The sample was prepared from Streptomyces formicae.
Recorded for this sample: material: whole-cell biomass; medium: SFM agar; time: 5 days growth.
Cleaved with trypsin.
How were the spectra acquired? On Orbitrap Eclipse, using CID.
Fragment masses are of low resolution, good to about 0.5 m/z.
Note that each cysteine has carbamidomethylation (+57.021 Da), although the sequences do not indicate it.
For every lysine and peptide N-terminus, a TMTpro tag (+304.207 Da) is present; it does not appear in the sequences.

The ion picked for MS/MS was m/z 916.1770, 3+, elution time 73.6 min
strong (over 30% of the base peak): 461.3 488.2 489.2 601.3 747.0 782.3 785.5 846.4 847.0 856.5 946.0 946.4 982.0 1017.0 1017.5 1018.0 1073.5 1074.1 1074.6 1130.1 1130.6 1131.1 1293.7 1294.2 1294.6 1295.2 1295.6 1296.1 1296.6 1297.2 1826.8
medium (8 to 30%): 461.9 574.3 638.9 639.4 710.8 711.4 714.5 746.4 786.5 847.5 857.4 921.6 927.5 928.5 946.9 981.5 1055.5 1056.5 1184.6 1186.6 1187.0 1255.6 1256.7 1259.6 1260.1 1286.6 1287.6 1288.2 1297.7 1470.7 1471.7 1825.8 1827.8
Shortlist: {"ALKPEEGSAAEQAAALLPESR": 0.99}
Molecular formula: C107[13C]14H202N28[15N]4O39
Calculated monoisotopic mass: 2745.5158 Da
Explained intensity: 44%
Bonds covered: 15 of 20
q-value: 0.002
Neutral mass: 2745.509 Da
Specificity: one end was not made by the enzyme
Residues the ladder does not order: L2-K3, P4-E5, G7-S8, P18-S20
Peak assignments: y4 488.2, y5 601.3, y6 714.5, y7 785.5, y8 856.5, y9 927.5, y10 1055.5, y11 1184.6, y12 1255.6, y15 1470.7, y18 1825.8, y20^2 1186.6, b3 921.6, b5^2 574.3, b6^2 638.9, b8^2 711.4, b9^2 746.4, b10^2 782.3, b11^2 847.0, b13^2 946.4, b14^2 982.0, b15^2 1017.5, b16^2 1074.1, b20^2 1286.6, b6-17 1259.6, a2 or b3^2 461.3, b17^2 or y19^2 1130.1, y4 iso1 489.2, y7 iso1 786.5, y15 iso1 1471.7